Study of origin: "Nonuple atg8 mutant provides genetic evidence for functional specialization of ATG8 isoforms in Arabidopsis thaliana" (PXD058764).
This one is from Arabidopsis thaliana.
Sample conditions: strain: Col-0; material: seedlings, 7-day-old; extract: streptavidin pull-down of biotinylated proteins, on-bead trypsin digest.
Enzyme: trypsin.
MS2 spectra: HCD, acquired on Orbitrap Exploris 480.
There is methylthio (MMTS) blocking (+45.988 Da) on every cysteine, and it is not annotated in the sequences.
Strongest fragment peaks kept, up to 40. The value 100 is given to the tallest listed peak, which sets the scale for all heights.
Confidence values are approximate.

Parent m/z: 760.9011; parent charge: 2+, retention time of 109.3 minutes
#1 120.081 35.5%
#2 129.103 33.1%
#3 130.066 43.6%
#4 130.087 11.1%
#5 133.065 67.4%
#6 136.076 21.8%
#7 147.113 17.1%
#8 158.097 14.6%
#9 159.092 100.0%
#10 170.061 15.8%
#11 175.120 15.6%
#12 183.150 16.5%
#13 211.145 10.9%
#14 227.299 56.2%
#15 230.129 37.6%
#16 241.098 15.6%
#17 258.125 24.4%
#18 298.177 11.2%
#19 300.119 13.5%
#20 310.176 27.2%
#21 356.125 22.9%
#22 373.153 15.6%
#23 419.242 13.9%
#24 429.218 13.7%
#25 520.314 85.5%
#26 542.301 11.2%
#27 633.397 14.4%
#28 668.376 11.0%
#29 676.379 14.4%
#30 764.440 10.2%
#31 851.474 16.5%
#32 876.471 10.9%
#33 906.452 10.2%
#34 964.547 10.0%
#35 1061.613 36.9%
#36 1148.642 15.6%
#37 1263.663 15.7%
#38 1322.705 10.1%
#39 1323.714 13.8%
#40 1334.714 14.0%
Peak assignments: 147.113 is y1 +K | 310.176 is y2 +Y | 520.314 is y4 +PI | 633.397 is y5 +L | 764.440 is y6 +M | 851.474 is y7 +S | 964.547 is y8 +L | 1061.613 is y9 +P | 1148.642 is y10 +S | 1263.663 is y11 +D | 1334.714 is y12 +A | 258.125 is b2 +WA | 373.153 is b3 +D | 129.103 is y1-H2O | 130.087 is y1-NH3 | 230.129 is a2 | 183.150 is internal PL-CO | 211.145 is internal PL | 298.177 is internal SPL | 300.119 is internal DSP | 429.218 is internal PLSM | 542.301 is internal PLSML | 136.076 is immonium Y | 159.092 is immonium W
Possible peptides:
1. WADSPLSMLPIYK | highly likely, 90%
Formula: C72H109N15O19S
Calculated mass: 1519.7745 Da
Mass error: +8.6 ppm
Share of listed intensity explained: 61%
Stretches of unproven order: P10-I11